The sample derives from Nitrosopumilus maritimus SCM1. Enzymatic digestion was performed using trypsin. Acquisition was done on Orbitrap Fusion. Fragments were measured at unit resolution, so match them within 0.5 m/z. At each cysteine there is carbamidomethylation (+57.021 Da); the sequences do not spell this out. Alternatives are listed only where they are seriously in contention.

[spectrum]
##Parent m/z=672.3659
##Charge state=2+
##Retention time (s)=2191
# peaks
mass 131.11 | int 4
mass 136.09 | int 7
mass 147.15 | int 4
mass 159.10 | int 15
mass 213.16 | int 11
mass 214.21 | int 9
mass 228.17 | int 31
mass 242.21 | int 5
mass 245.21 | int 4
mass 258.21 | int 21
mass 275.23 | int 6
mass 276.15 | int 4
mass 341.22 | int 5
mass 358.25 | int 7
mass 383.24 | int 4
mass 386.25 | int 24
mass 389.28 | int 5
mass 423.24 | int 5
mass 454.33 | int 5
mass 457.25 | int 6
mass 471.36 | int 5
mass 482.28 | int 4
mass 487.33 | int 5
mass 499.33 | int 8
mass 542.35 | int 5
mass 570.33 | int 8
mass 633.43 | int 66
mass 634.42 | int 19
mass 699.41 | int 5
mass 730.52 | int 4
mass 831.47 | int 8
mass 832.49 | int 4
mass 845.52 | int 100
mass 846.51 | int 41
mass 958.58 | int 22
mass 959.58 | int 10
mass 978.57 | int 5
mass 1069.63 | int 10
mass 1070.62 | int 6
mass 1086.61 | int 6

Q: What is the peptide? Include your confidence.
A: SAVQIPDPFIEK
How sure: confident, 99%
Alternative assignments: none

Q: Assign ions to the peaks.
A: 131.11 a2, 147.15 y1, 159.10 b2, 258.21 b3, 276.15 y2, 358.25 a4, 386.25 b4, 389.28 y3, 423.24 y7++, 471.36 a5, 482.28 b5-NH3, 499.33 b5, 633.43 y5, 634.42 y5 isotope, 730.52 y6-H2O, 845.52 y7, 846.51 y7 isotope, 958.58 y8, 959.58 y8 isotope, 1069.63 y9-NH3, 1070.62 y9-NH3 isotope, 1086.61 y9

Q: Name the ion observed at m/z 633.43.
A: The signal at m/z 633.43 corresponds to y5, namely the last 5 residues (PFIEK), charge 1+.

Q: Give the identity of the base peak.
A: m/z 845.52 is assigned as y7, that is, the last 7 residues (PDPFIEK), charge 1+.

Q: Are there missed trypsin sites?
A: Zero.

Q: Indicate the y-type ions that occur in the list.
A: y1, y2, y3, y5, y7, y8 and y9.